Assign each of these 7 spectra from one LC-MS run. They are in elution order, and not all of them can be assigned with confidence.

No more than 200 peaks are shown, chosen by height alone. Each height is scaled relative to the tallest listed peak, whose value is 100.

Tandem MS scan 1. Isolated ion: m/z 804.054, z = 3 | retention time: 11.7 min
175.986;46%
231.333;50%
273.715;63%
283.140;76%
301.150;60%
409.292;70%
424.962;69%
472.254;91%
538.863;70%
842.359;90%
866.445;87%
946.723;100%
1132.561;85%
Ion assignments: y4 at 472.254 | b3 +ATQ at 301.150 | b3-H2O at 283.140
Proposed peptides:
1) ATQVGEKPPKDESANQEEPEAR [toss-up, 60%]
Observed mass: 2409.140 Da

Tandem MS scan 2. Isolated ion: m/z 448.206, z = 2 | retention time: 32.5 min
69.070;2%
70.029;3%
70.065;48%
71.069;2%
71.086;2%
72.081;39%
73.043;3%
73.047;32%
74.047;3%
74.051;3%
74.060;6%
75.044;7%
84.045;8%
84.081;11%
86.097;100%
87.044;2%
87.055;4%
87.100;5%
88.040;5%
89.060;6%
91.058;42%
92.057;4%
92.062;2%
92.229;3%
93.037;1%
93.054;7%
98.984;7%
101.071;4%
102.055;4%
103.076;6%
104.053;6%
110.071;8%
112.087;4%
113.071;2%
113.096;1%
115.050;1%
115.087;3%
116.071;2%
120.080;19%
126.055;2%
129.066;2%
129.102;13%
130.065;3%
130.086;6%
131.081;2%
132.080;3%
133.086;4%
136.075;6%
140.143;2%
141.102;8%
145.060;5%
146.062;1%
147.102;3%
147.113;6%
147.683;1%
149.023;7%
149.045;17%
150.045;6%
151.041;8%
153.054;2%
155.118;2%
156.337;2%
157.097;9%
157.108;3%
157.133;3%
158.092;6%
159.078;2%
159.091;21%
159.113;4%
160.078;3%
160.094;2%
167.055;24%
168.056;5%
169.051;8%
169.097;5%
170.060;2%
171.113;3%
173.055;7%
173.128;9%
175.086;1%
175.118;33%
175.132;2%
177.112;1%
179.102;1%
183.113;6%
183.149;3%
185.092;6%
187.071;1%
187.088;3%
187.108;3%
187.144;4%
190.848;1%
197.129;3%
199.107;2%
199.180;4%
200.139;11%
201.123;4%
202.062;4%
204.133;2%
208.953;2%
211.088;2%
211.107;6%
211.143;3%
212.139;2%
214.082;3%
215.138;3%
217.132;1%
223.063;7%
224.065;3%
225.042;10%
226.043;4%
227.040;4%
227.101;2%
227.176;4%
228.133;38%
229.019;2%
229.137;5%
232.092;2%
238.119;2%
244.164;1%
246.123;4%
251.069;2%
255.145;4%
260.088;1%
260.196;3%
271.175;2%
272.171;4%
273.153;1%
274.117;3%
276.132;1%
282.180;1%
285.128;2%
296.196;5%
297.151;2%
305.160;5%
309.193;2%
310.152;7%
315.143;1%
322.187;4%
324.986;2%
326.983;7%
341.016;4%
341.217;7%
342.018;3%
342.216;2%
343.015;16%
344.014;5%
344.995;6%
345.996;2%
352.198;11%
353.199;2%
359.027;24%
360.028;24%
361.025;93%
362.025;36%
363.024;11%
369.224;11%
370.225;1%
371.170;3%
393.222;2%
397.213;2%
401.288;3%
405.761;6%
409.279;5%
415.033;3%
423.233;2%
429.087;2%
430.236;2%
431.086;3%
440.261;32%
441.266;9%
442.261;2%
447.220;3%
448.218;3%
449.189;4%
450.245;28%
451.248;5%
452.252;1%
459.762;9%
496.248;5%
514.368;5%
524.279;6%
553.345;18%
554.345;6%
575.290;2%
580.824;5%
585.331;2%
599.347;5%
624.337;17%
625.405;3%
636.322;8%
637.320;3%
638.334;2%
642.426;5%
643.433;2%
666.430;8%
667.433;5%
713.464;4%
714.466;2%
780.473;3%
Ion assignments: y1 +R at 175.118 | y2 +F at 322.187 | y3 +A at 393.222 | y4 +G at 450.245 | y5 +W at 636.322 | b2 +DG at 173.055 | b3 +S at 260.088 | y1-H2O at 157.108 | y1-NH3 at 158.092 | y2-NH3 at 305.160 | y5-NH3 2+ at 310.152 | a1 at 88.040 | a2 at 145.060 | a3 at 232.092 | imm. R-NH3 at 112.087 | imm. F at 120.080 | imm. W at 159.091 | a2 isotope at 146.062 | imm. W isotope at 160.094 | y4 isotope at 451.248 | y4 2nd isotope at 452.252 | y5 isotope at 637.320
Proposed peptides:
1) DGSWGAFR [very likely, 90%]
PTMs: none
Elemental formula: C40H54N12O12
Explained intensity: 12%
Observed mass: 894.397 Da

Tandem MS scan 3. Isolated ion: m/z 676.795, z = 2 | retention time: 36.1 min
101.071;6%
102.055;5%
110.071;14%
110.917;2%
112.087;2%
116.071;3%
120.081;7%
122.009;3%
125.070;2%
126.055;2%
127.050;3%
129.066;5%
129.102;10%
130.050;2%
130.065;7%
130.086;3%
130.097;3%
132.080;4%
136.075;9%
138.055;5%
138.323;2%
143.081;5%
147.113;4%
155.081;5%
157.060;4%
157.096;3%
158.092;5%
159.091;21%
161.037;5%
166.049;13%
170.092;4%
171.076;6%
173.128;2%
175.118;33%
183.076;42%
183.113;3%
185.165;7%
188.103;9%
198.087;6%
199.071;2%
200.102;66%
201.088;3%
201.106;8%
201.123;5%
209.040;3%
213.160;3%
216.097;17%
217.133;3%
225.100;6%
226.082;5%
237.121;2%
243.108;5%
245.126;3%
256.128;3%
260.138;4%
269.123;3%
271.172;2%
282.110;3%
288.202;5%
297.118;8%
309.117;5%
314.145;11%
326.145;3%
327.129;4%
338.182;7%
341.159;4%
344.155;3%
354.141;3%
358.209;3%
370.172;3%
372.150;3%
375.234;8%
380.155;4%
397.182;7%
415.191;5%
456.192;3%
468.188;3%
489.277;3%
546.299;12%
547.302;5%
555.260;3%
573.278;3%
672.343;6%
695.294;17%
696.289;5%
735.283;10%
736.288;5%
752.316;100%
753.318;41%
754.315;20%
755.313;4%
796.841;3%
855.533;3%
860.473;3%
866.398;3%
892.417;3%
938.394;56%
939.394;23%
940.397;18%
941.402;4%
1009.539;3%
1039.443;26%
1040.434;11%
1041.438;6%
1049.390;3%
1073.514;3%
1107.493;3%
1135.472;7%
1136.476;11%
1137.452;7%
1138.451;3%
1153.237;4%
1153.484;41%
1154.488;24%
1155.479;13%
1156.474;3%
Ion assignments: y1 +R at 175.118 | y2 +L at 288.202 | y3 +S at 375.234 | y4 +N at 489.277 | y5 +G at 546.299 | y6 +C[+45.9877] at 695.294 | y7 +G at 752.316 | y8 +W at 938.394 | y9 +T at 1039.443 | y10 +N at 1153.484 | b2 +AQ at 200.102 | b3 +N at 314.145 | b4 +T at 415.191 | y1-NH3 at 158.092 | y3-NH3 at 358.209 | y7-NH3 at 735.283 | y10-H2O at 1135.472 | b2-NH3 at 183.076 | b3-NH3 at 297.118 | b4-H2O at 397.182 | int SL-CO at 173.128 | int SL-H2O at 183.113 | int NT-CO at 188.103 | int NT-H2O at 198.087 | int SL at 201.123 | int NT at 216.097 | int QN at 243.108 | int QNT-H2O at 326.145 | int QNT at 344.155 | imm. Q at 101.071 | imm. R-NH3 at 112.087 | imm. W at 159.091 | b2 isotope at 201.106 | y5 isotope at 547.302 | y7-NH3 isotope at 736.288 | y7 isotope at 753.318 | y7 2nd isotope at 754.315 | y7 3rd isotope at 755.313 | y8 isotope at 939.394 | y8 2nd isotope at 940.397 | y8 3rd isotope at 941.402 | y10 isotope at 1154.488
Proposed peptides:
1) AQNTWGC[+45.9877]GNSLR [very likely, 90%]
Protein: Prelamin-A/C (LMNA, A0A8C0TCD0)
Protein positions: 517-528
Observed mass: 1351.575 Da

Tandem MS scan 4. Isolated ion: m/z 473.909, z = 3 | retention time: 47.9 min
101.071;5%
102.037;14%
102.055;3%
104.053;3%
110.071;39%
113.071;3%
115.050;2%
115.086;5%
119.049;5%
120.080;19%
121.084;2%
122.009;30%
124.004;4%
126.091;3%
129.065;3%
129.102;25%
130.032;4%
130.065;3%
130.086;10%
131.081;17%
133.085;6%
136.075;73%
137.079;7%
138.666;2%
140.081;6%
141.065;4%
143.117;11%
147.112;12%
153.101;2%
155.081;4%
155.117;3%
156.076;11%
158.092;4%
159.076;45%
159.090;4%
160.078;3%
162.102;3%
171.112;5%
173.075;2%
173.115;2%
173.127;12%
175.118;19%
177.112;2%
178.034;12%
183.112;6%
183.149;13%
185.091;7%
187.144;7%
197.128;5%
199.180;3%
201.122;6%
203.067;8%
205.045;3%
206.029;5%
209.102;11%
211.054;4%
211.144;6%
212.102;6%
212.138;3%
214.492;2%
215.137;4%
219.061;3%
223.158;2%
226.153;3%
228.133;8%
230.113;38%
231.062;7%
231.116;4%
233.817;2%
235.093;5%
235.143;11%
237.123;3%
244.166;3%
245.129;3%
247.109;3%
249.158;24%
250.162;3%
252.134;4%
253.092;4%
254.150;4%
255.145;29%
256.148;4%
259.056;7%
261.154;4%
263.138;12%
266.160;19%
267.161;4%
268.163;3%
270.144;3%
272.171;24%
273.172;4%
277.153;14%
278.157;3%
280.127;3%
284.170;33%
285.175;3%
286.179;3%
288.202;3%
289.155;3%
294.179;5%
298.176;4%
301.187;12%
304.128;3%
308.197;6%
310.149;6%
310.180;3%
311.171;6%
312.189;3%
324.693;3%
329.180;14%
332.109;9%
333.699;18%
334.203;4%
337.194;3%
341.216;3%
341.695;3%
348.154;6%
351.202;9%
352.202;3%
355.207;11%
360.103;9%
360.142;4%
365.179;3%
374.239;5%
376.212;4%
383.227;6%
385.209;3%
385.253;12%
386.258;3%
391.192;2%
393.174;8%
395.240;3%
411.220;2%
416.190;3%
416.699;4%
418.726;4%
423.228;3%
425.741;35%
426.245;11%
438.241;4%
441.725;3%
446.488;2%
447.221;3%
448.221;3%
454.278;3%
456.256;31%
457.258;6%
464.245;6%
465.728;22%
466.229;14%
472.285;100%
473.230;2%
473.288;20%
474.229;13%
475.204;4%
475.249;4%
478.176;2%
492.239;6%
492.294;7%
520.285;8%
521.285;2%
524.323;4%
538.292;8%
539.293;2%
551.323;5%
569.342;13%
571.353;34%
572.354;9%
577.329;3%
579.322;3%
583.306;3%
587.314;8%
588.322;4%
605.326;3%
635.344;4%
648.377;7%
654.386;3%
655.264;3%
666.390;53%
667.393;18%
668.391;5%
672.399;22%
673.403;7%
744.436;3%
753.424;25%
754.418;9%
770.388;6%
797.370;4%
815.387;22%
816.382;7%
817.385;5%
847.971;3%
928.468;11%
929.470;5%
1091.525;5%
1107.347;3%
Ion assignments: y1 +K at 147.112 | y2 +H at 284.170 | y3 +A at 355.207 | y4 +T at 456.256 | y5 +L at 569.342 | y6 +P at 666.390 | y6 2+ at 333.699 | y7 +C[+45.9877] at 815.387 | y8 +L at 928.468 | y9 +Y at 1091.525 | b2 +TG at 159.076 | b3 +A at 230.113 | b4 +V at 329.180 | b5 +Y at 492.239 | b6 +L at 605.326 | y1-H2O at 129.102 | y1-NH3 at 130.086 | y2-H2O at 266.160 | y4-H2O at 438.241 | y5-H2O at 551.323 | y6-H2O at 648.377 | y6-H2O 2+ at 324.693 | y7-H2O at 797.370 | b2-H2O at 141.065 | b3-H2O at 212.102 | b4-H2O at 311.171 | b6-H2O at 587.314 | a2 at 131.081 | a4 at 301.187 | a6 at 577.329 | int GAV at 228.133 | int PLT-H2O at 294.179 | int TAH at 310.149 | int PLT at 312.189 | int LC[+45.9877]P at 360.142 | int PLTA at 383.227 | int PLTAH at 520.285 | imm. H at 110.071 | imm. Y at 136.075 | imm. Y isotope at 137.079 | b2 isotope at 160.078 | b3 isotope at 231.116 | y2-H2O isotope at 267.161 | y2 isotope at 285.175 | y6 2+ isotope at 334.203 | y4 isotope at 457.258 | int PLTAH isotope at 521.285 | b6-H2O isotope at 588.322 | y6 isotope at 667.393 | y6 2nd isotope at 668.391 | y8 isotope at 929.470
Proposed peptides:
1) TGAVYLC[+45.9877]PLTAHK [very likely, 90%]
Observed mass: 1418.705 Da

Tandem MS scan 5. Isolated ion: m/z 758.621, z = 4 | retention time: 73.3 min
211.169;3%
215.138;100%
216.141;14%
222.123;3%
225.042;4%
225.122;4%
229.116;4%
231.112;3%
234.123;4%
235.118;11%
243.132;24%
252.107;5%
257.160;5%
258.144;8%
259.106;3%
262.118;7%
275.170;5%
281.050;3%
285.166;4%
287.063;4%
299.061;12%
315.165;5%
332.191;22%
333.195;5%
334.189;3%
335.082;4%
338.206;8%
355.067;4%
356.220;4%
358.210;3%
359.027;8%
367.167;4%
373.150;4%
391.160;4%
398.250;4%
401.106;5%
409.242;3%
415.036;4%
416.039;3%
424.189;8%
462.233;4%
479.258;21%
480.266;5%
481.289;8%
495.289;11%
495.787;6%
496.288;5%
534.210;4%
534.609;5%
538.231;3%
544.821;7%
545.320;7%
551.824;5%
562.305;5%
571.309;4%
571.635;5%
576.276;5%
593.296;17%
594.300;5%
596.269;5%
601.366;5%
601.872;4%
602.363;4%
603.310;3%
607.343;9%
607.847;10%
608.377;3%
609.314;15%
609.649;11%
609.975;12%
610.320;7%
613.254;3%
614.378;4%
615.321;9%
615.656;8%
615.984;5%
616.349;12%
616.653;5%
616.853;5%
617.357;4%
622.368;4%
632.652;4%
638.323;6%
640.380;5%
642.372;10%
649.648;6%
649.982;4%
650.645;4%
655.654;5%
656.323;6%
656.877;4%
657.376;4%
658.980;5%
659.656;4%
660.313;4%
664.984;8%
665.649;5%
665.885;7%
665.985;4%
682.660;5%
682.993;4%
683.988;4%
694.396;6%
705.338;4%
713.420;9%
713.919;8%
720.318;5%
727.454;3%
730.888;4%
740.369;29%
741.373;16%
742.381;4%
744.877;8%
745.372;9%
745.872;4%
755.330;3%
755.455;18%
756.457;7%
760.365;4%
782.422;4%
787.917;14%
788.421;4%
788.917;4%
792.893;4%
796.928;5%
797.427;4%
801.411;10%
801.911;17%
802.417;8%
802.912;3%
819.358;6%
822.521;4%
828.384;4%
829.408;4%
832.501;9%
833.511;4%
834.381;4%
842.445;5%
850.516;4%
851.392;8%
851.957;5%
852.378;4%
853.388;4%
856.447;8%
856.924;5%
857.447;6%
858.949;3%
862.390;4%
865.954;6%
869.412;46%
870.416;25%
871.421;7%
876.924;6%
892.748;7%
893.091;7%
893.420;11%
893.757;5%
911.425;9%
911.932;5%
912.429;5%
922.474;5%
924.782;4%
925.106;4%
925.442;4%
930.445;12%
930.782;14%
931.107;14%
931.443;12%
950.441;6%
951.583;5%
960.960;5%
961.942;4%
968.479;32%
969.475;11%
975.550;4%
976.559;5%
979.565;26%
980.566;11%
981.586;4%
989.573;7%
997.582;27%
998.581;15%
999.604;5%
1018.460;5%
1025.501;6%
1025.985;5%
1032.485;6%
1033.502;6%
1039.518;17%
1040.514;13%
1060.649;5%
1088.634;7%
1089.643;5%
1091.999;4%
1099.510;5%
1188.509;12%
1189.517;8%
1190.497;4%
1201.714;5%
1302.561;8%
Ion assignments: y2 +QK at 275.170 | y3 +G at 332.191 | y4 +F at 479.258 | y5 +N at 593.296 | y6 +F at 740.369 | y7 +E at 869.412 | y8 +V at 968.479 | y9 +A at 1039.518 | y10 +C[+45.9877] at 1188.509 | y11 +N at 1302.561 | y12 2+ +H at 720.318 | y23 3+ at 892.748 | y24 3+ +L at 930.445 | b2 +EI at 243.132 | b3 +L at 356.220 | b6 +AGR at 640.380 | b8 +PL at 850.516 | b9 +F at 997.582 | b11 2+ +PH at 616.349 | b12 2+ +V at 665.885 | b14 2+ +LC[+45.9877] at 796.928 | b16 2+ +HN at 922.474 | b16 3+ at 615.321 | b17 3+ +C[+45.9877] at 664.984 | b18 2+ +A at 1032.485 | y2-H2O at 257.160 | y2-NH3 at 258.144 | y3-NH3 at 315.165 | y4-NH3 at 462.233 | y5-NH3 at 576.276 | y7-H2O at 851.392 | y7-NH3 at 852.378 | b2-H2O at 225.122 | b3-H2O at 338.206 | b4-H2O at 409.242 | b6-H2O at 622.368 | b8-H2O at 832.501 | b9-H2O at 979.565 | b11-H2O 2+ at 607.343 | b12-H2O 2+ at 656.877 | b13-H2O 2+ at 713.420 | b14-H2O 2+ at 787.917 | b15-H2O 2+ at 856.447 | a2 at 215.138 | a8 at 822.521 | int VE at 229.116 | int FN-CO at 234.123 | int PH at 235.118 | int HN at 252.107 | int FN at 262.118 | int AGR at 285.166 | int C[+45.9877]H at 287.063 | int PHV at 334.189 | int NC[+45.9877]A at 335.082 | int PLF at 358.210 | int EFN-H2O at 373.150 | int EFN at 391.160 | int LAGR at 398.250 | int C[+45.9877]HN at 401.106 | int EFNF at 538.231 | int PHVLC[+45.9877] at 596.269 | a2 isotope at 216.141 | y3 isotope at 333.195 | y4 isotope at 480.266 | y5 isotope at 594.300 | b11-H2O 2+ isotope at 607.847 | b16 3+ isotope at 615.656 | b11 2+ isotope at 616.853 | b11 2+ 2nd isotope at 617.357 | b12-H2O 2+ isotope at 657.376 | b13-H2O 2+ isotope at 713.919 | y6 isotope at 741.373 | y6 2nd isotope at 742.381 | b14-H2O 2+ isotope at 788.421 | b14-H2O 2+ 2nd isotope at 788.917 | b14 2+ isotope at 797.427 | b8-H2O isotope at 833.511 | y7-NH3 isotope at 853.388 | y7 isotope at 870.416 | y7 2nd isotope at 871.421 | y23 3+ isotope at 893.091 | y23 3+ 2nd isotope at 893.420 | y23 3+ 3rd isotope at 893.757 | y24 3+ isotope at 930.782 | y8 isotope at 969.475 | b9-H2O isotope at 980.566 | b9 isotope at 998.581 | y9 isotope at 1040.514 | y10 isotope at 1189.517
Proposed peptides:
1) EILAGRPLFPHVLC[+45.9877]HNC[+45.9877]AVEFNFGQK [very likely, 90%]
Protein: Heterogeneous nuclear ribonucleoprotein U (HNRNPU, A0A8C0Q5X6)
Protein positions: 418-443
Observed mass: 3030.455 Da

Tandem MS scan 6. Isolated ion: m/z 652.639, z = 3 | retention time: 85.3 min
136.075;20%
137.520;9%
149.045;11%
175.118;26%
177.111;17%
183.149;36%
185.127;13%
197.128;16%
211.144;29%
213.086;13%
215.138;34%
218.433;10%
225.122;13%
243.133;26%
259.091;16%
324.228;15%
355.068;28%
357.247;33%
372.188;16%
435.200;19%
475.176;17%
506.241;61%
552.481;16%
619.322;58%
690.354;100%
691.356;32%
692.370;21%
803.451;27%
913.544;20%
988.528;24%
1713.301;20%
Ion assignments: y1 +R at 175.118 | y3 +ME at 435.200 | y4 +A at 506.241 | y5 +L at 619.322 | y6 +A at 690.354 | y7 +L at 803.451 | y9 +NA at 988.528 | b2 +EE at 259.091 | int AL at 185.127 | y6 isotope at 691.356
Proposed peptides:
1) EEC[+45.9877]LQFTANALALAMER [very likely, 90%]
Protein: Proteasome subunit beta (PSMB6, A0A8C0MYP5)
Protein positions: 184-200
Observed mass: 1954.895 Da

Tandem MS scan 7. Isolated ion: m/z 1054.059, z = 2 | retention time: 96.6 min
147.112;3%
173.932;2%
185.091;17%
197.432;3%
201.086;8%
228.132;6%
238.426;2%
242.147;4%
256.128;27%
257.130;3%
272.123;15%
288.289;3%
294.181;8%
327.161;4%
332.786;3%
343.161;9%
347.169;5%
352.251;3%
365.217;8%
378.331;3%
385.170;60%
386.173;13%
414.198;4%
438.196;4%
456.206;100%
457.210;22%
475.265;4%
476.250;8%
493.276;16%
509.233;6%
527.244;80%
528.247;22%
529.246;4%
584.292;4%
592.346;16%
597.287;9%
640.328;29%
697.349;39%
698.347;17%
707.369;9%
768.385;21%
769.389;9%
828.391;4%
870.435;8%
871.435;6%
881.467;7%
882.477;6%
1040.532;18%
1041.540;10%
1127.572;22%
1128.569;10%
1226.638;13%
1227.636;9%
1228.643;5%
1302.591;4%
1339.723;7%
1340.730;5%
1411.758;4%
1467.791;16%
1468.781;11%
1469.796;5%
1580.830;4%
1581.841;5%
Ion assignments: y1 +K at 147.112 | y2 +F at 294.181 | y3 +A at 365.217 | y4 +Q at 493.276 | y5 +V at 592.346 | y6 +D at 707.369 | y7 +Y at 870.435 | y9 +GL at 1040.532 | y10 +S at 1127.572 | y11 +V at 1226.638 | y12 +L at 1339.723 | y14 +GA at 1467.791 | b2 +[+42.0106]-AA at 185.091 | b3 +A at 256.128 | b4 +E at 385.170 | b5 +A at 456.206 | b6 +A at 527.244 | b7 +L at 640.328 | b8 +G at 697.349 | b9 +A at 768.385 | b10 +L at 881.467 | y4-H2O at 475.265 | y4-NH3 at 476.250 | b5-H2O at 438.196 | b6-H2O at 509.233 | a3 at 228.132 | int AE at 201.086 | int ALG at 242.147 | int AAE at 272.123 | int DVQ at 343.161 | int QAF at 347.169 | int DVQA at 414.198 | b3 isotope at 257.130 | b4 isotope at 386.173 | b5 isotope at 457.210 | b6 isotope at 528.247 | b6 2nd isotope at 529.246 | b8 isotope at 698.347 | b9 isotope at 769.389 | y7 isotope at 871.435 | b10 isotope at 882.477 | y9 isotope at 1041.540 | y10 isotope at 1128.569 | y11 isotope at 1227.636 | y11 2nd isotope at 1228.643 | y12 isotope at 1340.730
Proposed peptides:
1) [+42.0106]-AAAEAALGALVSGLYDVQAFK [near certain, 99%]
PTMs: acetylation on the N-terminus
Elemental formula: C96H151N23O30
Explained intensity: 91%
Protein: Uridine 5'-monophosphate synthase (UMPS, A0A8C0Z612)
Protein positions: 2-22
Observed mass: 2106.103 Da

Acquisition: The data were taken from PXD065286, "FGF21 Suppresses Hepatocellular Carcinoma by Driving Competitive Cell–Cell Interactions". Sample source (organism): Canis lupus familiaris. Sample details: strain: MDCK; material: cells; genotype: FLAG-tagged ASK1 stable expression with tetracycline-inducible Scrib shRNA; extract: biotin switch, anti-FLAG immunoprecipitation of ASK1, trypsin digest. enzyme=trypsin. Instrument used: Q Exactive.